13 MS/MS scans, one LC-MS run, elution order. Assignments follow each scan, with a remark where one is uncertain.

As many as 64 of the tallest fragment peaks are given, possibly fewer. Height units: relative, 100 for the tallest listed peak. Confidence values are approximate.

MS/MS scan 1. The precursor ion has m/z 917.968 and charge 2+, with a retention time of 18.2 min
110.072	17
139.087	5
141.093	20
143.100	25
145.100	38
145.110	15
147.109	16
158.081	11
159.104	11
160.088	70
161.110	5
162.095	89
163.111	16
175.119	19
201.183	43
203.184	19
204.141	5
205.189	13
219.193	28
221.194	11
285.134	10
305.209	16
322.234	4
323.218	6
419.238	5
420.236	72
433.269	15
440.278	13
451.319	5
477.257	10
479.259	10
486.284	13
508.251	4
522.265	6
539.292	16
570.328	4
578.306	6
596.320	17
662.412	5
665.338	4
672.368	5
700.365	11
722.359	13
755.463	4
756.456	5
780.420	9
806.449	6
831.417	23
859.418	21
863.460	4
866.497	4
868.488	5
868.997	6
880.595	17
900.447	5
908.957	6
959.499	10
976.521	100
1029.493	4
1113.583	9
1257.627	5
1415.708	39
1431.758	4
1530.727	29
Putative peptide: (itraq8)-DGTSGHP(ox)GPIGPP(ox)GPR
Chance of being right: 65%
Competing matches: other 35%
Measured neutral mass: 1833.921 Da
Peak labels: 110.072 is Imm-H, 175.119 is y1, 305.209 is cleaved tag, 420.236 is b1, 477.257 is b2, 522.265 is y5-NH3, 539.292 is y5, 578.306 is b3, 596.320 is y6, 665.338 is b4, 722.359 is b5, 806.449 is y8, 859.418 is b6, 863.460 is y9, 908.957 is p-H2O(2+), 959.499 is y10-NH3, 976.521 is y10, 1029.493 is b8, 1113.583 is y11, 1257.627 is y13, 1415.708 is y15

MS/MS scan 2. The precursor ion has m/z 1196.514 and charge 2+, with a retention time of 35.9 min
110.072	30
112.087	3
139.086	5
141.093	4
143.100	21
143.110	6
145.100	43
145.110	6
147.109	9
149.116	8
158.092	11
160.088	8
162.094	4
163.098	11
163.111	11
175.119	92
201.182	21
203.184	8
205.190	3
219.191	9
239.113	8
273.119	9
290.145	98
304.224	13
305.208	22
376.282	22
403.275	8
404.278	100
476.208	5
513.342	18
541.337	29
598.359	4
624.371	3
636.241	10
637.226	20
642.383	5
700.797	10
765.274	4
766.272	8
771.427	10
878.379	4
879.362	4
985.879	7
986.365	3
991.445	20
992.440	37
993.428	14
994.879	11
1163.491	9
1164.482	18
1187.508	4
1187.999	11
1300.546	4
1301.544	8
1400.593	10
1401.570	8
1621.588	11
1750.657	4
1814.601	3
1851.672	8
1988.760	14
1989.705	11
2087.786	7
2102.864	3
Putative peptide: no reliable match
Measured neutral mass: 2391.013 Da

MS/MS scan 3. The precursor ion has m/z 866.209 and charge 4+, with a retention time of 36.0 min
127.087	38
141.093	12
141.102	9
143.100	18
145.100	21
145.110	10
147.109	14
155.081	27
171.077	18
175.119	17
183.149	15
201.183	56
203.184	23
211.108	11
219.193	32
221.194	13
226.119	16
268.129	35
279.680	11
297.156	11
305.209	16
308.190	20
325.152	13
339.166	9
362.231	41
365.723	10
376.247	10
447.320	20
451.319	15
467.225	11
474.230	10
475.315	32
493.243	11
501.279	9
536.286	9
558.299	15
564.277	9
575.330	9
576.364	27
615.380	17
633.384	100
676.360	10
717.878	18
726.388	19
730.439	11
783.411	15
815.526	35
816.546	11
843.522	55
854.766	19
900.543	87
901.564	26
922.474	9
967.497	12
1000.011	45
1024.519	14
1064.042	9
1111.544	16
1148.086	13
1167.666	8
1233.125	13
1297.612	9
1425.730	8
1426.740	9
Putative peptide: (itraq8)-GLTGPIGPP(ox)GPAGAPGDK(itraq8)GESGPSGPAGPTGAR
Chance of being right: 70%
Competing matches: other 30%
Measured neutral mass: 3460.807 Da
Peak labels: 127.087 is internal-GP-CO, 155.081 is internal-GP, 171.077 is internal-P(ox)G, 175.119 is y1, 211.108 is internal-PP(ox), 226.119 is internal-GPA, 268.129 is internal-GPP(ox), 297.156 is internal-PAGA, 325.152 is internal-GPP(ox)G, 339.166 is internal-P(ox)GPA, 362.231 is b1, 447.320 is a2, 467.225 is internal-P(ox)GPAGA, 475.315 is b2, 493.243 is internal-PP(ox)GPAG, 501.279 is y5, 558.299 is y6, 576.364 is b3, 615.380 is b4-H2O, 633.384 is b4, 726.388 is y8, 730.439 is b5, 783.411 is y9, 815.526 is a6, 843.522 is b6, 854.766 is y26(3+), 900.543 is b7, 967.497 is y11, 1000.011 is y19(2+), 1024.519 is y12, 1064.042 is y21(2+), 1111.544 is y13, 1148.086 is y23(2+), 1167.666 is b10, 1233.125 is y25(2+), 1297.612 is y15

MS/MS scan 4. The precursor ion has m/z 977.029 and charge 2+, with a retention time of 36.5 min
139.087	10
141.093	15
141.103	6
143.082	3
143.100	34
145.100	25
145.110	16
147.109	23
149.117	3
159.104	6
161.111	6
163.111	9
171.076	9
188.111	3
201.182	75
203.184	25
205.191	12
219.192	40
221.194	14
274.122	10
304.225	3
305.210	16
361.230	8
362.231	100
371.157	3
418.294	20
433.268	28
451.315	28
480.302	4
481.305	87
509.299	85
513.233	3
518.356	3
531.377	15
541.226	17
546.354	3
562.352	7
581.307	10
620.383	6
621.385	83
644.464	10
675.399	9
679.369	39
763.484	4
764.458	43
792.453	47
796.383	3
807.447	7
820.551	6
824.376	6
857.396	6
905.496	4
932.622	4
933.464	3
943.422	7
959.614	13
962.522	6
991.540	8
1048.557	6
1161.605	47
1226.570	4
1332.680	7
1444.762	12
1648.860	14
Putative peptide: (itraq8)-GFP(ox)GLP(ox)GPSGEP(ox)GK(itraq8)
Chance of being right: 75%
Competing matches: other 25%
Measured neutral mass: 1952.043 Da
Peak labels: 143.082 is internal-P(ox)G-CO, 171.076 is internal-P(ox)G, 305.210 is cleaved tag, 362.231 is b1, 371.157 is internal-PSGE, 451.315 is y1, 481.305 is a2, 509.299 is b2, 541.226 is internal-P(ox)GPSGE, 581.307 is y9(2+), 621.385 is y3, 679.369 is b4, 764.458 is a5, 792.453 is b5, 807.447 is y5, 905.496 is b6, 962.522 is b7, 991.540 is y7, 1048.557 is y8, 1161.605 is y9, 1332.680 is b11, 1444.762 is y12

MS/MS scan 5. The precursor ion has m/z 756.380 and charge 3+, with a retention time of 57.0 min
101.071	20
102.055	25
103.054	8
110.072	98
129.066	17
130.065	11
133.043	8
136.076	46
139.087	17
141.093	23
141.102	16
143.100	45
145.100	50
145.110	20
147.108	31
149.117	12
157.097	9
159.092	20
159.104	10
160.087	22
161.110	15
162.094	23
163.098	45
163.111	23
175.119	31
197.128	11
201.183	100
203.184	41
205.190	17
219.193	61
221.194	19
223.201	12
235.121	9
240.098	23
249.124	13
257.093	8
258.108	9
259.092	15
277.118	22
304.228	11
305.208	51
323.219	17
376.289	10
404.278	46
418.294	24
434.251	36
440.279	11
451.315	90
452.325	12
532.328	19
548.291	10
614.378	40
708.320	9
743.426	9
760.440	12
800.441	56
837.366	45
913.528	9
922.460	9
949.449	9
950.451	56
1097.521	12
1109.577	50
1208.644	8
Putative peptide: (itraq8)-Q(deam)NC(cam)ELFEQLGEYK(itraq8)
Chance of being right: 98%
Theoretical neutral mass: 2266.1401 Da | Bond coverage: 11 of 12 | Measured neutral mass: 2266.118 Da
Peak labels: 101.071 is Imm-Q, 102.055 is Imm-E, 133.043 is Imm-C(cam), 136.076 is Imm-Y, 305.208 is cleaved tag, 434.251 is b1, 451.315 is y1, 548.291 is b2, 614.378 is y2, 708.320 is b3, 743.426 is y3, 800.441 is y4, 837.366 is b4, 913.528 is y5, 922.460 is a5, 950.451 is b5, 1097.521 is b6

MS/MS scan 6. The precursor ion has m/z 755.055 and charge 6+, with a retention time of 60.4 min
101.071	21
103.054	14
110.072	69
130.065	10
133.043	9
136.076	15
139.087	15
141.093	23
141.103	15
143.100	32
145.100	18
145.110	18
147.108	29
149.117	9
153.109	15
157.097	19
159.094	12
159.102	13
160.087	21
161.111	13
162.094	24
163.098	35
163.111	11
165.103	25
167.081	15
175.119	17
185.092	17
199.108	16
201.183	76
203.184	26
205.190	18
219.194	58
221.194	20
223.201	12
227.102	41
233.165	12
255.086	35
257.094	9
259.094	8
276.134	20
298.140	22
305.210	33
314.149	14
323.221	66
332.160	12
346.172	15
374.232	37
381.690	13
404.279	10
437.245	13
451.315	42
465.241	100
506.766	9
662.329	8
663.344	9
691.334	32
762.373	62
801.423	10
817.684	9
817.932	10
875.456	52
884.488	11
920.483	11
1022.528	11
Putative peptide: (itraq8)-C(cam)PEAIFQPSFLGIESSGIHETTFNSIM(ox)K(itraq8)C(cam)DVDIR at M+2
Chance of being right: 40%
Competing matches: (itraq8)-C(cam)PEAIFQP(ox)SFLGIESSGIHETTFNSIMK(itraq8)C(cam)DVDIR at M+2 10%; other 50%
Measured neutral mass: 4524.286 Da (M+2 peak)
Peak labels (best match): 101.071 is Imm-Q, 110.072 is Imm-H, 133.043 is Imm-C(cam), 175.119 is y1, 298.140 is internal-PEA, 305.210 is cleaved tag, 314.149 is internal-PSF-H2O, 332.160 is internal-PSF, 437.245 is a1, 465.241 is b1, 663.344 is a3, 691.334 is b3, 762.373 is b4, 875.456 is b5, 1022.528 is b6

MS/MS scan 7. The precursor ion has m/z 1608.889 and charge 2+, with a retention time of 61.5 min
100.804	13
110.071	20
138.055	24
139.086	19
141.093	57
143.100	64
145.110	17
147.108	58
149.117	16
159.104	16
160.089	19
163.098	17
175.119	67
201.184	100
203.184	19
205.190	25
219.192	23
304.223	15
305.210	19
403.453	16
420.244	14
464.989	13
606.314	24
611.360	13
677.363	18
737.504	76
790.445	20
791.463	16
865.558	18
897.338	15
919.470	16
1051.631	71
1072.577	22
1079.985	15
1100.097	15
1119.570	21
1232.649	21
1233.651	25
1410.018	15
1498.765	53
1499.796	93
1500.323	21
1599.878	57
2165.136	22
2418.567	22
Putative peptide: (itraq8)-K(itraq8)QADLEK(itraq8)EELAEELASSLSGR at M+1
Chance of being right: 99%
Theoretical neutral mass: 3214.7813 Da | Bond coverage: 10 of 20 | Measured neutral mass: 3215.763 Da (M+1 peak)
Peak labels: 175.119 is y1, 305.210 is cleaved tag, 606.314 is y6, 677.363 is y7, 737.504 is b1, 790.445 is y8, 865.558 is b2, 919.470 is y9, 1051.631 is b4, 1119.570 is y11, 1232.649 is y12, 1233.651 is y12 iso1, 1599.878 is p-NH3(2+), 2165.136 is y17

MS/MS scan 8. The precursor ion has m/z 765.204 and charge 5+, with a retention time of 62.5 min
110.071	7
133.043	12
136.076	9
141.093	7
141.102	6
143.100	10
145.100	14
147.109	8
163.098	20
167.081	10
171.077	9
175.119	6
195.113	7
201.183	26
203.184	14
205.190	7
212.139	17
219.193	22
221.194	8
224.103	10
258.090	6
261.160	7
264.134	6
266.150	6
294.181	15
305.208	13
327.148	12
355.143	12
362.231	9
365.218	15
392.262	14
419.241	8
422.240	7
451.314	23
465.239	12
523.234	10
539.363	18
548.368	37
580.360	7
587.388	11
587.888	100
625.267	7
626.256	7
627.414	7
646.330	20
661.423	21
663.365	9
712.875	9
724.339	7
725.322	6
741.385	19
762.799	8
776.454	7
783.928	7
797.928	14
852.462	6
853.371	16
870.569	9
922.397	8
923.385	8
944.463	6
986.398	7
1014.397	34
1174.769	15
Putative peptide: (itraq8)-C(cam)C(cam)VEC(cam)PPC(cam)PAPPVAGPSVFLFPPK(itraq8)PK(itraq8) at M+1
Chance of being right: 90%
Theoretical neutral mass: 3820.0105 Da | Bond coverage: 9 of 25 | Measured neutral mass: 3820.984 Da (M+1 peak)
Peak labels: 133.043 is Imm-C(cam), 266.150 is internal-PAP, 294.181 is internal-PPV, 305.208 is cleaved tag, 355.143 is internal-C(cam)PP, 365.218 is internal-APPV, 392.262 is y5(3+), 422.240 is internal-PPVAG, 451.314 is y1, 465.239 is b1, 523.234 is internal-PPC(cam)PA, 539.363 is y4(2+), 548.368 is y2, 587.888 is y5(2+), 625.267 is b2, 661.423 is y6(2+), 724.339 is b3, 762.799 is y16(3+), 1174.769 is y5

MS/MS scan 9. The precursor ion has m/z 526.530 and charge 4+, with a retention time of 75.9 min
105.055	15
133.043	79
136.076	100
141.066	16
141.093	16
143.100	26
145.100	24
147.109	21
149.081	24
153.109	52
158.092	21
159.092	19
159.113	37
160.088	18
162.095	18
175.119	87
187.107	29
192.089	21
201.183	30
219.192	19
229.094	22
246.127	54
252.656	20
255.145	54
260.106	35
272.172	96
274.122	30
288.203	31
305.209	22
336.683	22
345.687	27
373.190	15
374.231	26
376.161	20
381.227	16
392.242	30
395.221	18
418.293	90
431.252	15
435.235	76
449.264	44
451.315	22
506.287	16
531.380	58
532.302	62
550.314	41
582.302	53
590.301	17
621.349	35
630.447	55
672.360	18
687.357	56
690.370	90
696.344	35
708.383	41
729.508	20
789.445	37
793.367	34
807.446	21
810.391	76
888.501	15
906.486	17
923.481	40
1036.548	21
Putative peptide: (itraq8)-SGTASVVC(cam)LLNNFYPR at M+1
Chance of being right: 99%
Theoretical neutral mass: 2101.0933 Da | Bond coverage: 14 of 15 | Measured neutral mass: 2102.091 Da (M+1 peak)
Peak labels: 133.043 is Imm-C(cam), 136.076 is Imm-Y, 158.092 is y1-NH3, 159.113 is internal-SV-CO, 175.119 is y1, 187.107 is internal-SV, 229.094 is internal-NN, 246.127 is internal-C(cam)L-CO, 255.145 is y2-NH3, 260.106 is internal-VC(cam), 272.172 is y2, 274.122 is internal-C(cam)L, 373.190 is internal-VC(cam)L, 376.161 is internal-NNF, 392.242 is b1, 431.252 is b2-H2O, 435.235 is y3, 449.264 is b2, 532.302 is b3-H2O, 550.314 is b3, 582.302 is y4, 621.349 is b4, 690.370 is b5-H2O, 696.344 is y5, 708.383 is b5, 789.445 is b6-H2O, 793.367 is y6-NH3, 807.446 is b6, 810.391 is y6, 888.501 is b7-H2O, 923.481 is y7, 1036.548 is y8

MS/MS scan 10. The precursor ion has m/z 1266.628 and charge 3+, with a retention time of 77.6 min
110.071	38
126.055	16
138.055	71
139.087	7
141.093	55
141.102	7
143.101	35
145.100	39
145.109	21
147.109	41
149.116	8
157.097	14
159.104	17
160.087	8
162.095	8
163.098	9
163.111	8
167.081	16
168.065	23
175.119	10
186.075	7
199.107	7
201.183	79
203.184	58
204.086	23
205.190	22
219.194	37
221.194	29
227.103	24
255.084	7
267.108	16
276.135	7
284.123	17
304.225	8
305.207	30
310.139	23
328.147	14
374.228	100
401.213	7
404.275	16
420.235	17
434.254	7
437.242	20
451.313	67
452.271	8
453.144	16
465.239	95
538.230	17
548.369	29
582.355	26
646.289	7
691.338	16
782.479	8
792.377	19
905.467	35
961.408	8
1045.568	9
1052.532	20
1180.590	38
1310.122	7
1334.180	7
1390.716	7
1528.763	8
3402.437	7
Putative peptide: (itraq8)-C(cam)PETLFQPSFIGMESAGIHETTYNSIMK(itraq8) at M+1
Chance of being right: 75%
Competing matches: (itraq8)-C(cam)PETLFQPSFIGMESAGIHETTYN(deam)SIMK(itraq8) 5%; other 20%
Measured neutral mass: 3796.862 Da (M+1 peak)
Peak labels (best match): 110.071 is Imm-H, 310.139 is internal-PET-H2O, 328.147 is internal-PET, 437.242 is a1, 451.313 is y1, 465.239 is b1, 582.355 is y2, 691.338 is b3, 782.479 is y4, 792.377 is b4, 905.467 is b5, 1052.532 is b6, 1180.590 is b7, 1310.122 is b21-H2O(2+), 1390.716 is y9

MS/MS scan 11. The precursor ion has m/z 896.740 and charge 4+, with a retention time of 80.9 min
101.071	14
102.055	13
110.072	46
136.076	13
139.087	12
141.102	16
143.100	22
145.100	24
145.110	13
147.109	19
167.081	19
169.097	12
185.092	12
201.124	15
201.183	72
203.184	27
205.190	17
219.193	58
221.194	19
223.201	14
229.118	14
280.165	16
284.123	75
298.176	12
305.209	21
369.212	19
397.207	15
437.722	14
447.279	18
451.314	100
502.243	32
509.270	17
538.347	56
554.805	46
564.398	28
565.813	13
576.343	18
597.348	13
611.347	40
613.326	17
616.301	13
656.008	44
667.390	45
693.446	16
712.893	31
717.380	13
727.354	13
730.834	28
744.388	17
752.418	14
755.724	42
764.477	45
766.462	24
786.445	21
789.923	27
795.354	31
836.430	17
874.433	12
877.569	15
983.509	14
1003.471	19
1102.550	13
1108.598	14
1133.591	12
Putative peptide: (itraq8)-K(itraq8)LEGDASDFHEQIADLQAQIAELK(itraq8) at M+2
Chance of being right: 55%
Competing matches: (itraq8)-K(itraq8)LEGDASDFHEQIADLQ(deam)AQIAELK(itraq8) at M+1 20%; (itraq8)-K(itraq8)LEGDASDFHEQIADLQAQ(deam)IAELK(itraq8) at M+1 20%; (itraq8)-K(itraq8)LEGDASDFHEQ(deam)IADLQAQIAELK(itraq8) at M+1 5%
Measured neutral mass: 3582.931 Da (M+2 peak)
Peak labels (best match): 101.071 is Imm-Q, 102.055 is Imm-E, 110.072 is Imm-H, 451.314 is y1, 564.398 is y2, 576.343 is b5(2+), 613.326 is b11(3+), 656.008 is b12(3+), 693.446 is y3, 712.893 is b8(2+), 717.380 is b14(3+), 755.724 is b15(3+), 764.477 is y4, 786.445 is b9(2+), 877.569 is y5, 983.509 is b12(2+)

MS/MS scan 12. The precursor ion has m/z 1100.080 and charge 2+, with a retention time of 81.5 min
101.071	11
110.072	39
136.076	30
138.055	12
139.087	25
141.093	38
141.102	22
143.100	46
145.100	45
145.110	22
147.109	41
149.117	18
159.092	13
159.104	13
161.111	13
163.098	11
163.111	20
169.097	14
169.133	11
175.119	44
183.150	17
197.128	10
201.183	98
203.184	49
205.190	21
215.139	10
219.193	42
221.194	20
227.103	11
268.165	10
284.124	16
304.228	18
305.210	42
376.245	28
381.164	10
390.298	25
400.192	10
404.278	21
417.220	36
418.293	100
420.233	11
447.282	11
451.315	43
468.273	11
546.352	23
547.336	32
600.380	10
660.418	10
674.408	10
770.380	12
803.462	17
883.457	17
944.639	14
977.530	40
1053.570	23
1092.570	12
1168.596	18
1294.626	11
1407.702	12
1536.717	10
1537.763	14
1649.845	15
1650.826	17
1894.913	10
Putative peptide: (itraq8)-LQQELDDLVVD(-h2o)LDNQR
Chance of being right: 40%
Competing matches: (itraq8)-LQQELDDLVVDLD(-h2o)NQR 40%; other 20%
Measured neutral mass: 2198.145 Da
Peak labels (best match): 101.071 is Imm-Q, 175.119 is y1, 390.298 is a1, 400.192 is y3-NH3, 417.220 is y3, 418.293 is b1, 546.352 is b2, 674.408 is b3, 803.462 is b4, 1053.570 is y9, 1168.596 is y10

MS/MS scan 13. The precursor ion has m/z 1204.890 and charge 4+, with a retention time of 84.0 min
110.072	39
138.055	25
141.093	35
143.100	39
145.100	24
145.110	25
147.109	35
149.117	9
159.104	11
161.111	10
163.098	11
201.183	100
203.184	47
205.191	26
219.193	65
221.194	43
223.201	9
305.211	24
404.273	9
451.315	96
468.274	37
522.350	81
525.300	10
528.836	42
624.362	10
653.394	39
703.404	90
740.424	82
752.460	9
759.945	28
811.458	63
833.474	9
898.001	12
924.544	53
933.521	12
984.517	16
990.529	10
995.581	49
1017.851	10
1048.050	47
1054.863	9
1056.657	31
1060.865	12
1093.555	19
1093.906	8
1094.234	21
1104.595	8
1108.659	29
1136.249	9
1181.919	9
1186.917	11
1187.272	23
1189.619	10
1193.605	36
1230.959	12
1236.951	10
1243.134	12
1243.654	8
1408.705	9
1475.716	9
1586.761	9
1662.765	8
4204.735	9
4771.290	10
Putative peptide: (itraq8)-YGVK(itraq8)PHDIFEANDLFENTNHTQ(deam)VQSTLLALASMAK(itraq8)
Chance of being right: 25%
Competing matches: (itraq8)-YGVK(itraq8)PHDIFEANDLFENTNHTQVQ(deam)STLLALASMAK(itraq8) 25%; (itraq8)-YGVK(itraq8)PHDIFEANDLFENTNHTQVQSTLLALASMAK(itraq8) at M+1 25%; (itraq8)-YGVK(itraq8)PHDIFEANDLFENTN(deam)HTQVQSTLLALASMAK(itraq8) 5%; other 20%
Measured neutral mass: 4815.531 Da
Peak labels (best match): 110.072 is Imm-H, 305.211 is cleaved tag, 451.315 is y1, 468.274 is b1, 522.350 is y2, 525.300 is b2, 528.836 is b4(2+), 624.362 is b3, 653.394 is y3, 703.404 is b7(2+), 740.424 is y4, 759.945 is b8(2+), 811.458 is y5, 833.474 is b9(2+), 898.001 is b10(2+), 924.544 is y6, 933.521 is b11(2+), 984.517 is y24(3+), 990.529 is b12(2+), 995.581 is y7, 1017.851 is b21(3+), 1048.050 is b13(2+), 1056.657 is b4, 1060.865 is b22(3+), 1104.595 is b14(2+), 1108.659 is y8, 1236.951 is b27(3+)

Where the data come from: Source species: Homo sapiens. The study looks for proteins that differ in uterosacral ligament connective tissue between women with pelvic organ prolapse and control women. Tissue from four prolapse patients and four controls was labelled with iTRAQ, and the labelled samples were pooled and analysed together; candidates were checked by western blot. The sample: material: uterosacral ligament connective tissue. Cleaved with trypsin. Acquisition was done on Q Exactive.